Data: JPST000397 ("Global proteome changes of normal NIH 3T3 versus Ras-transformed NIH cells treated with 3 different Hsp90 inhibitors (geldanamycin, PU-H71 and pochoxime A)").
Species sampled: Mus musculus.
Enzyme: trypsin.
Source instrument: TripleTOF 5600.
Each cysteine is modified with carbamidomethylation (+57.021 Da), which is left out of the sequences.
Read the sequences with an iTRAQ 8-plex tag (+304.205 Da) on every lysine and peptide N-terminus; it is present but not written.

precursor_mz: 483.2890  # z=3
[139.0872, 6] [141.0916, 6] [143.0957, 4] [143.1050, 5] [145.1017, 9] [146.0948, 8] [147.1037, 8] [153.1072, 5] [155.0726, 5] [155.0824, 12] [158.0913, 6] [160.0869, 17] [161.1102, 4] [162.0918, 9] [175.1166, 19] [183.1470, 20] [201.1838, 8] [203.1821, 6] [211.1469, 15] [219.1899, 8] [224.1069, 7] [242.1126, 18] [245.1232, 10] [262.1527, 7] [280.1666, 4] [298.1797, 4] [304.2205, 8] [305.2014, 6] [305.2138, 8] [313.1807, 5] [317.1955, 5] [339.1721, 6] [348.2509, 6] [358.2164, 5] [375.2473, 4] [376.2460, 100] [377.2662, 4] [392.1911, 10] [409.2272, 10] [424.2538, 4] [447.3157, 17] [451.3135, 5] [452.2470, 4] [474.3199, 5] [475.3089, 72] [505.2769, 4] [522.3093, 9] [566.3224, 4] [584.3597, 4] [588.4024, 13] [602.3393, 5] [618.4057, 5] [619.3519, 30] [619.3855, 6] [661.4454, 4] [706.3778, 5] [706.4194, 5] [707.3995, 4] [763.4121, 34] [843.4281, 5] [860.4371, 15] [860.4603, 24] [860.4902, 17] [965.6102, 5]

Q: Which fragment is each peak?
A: 175.1166 = y1, 262.1527 = y2, 409.2272 = y3, 522.3093 = y4, 619.3519 = y5, 706.3778 = y6, 763.4121 = y7, 860.4603 = y8, 376.2460 = b1, 475.3089 = b2, 588.4024 = b3, 158.0913 = y1-NH3, 245.1232 = y2-NH3, 392.1911 = y3-NH3, 505.2769 = y4-NH3, 602.3393 = y5-NH3, 843.4281 = y8-NH3, 348.2509 = a1, 447.3157 = a2, 155.0824 = PG internal, 242.1126 = PGS internal, 452.2470 = PGSPI internal, 305.2138 = whole tag

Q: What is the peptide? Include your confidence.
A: AVLPGSPIFSR 0.99

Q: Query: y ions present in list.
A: y1, y2, y3, y4, y5, y6, y7 and y8.

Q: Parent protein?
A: RelA-associated inhibitor (Ppp1r13l, Q5I1X5), residues 389 to 399.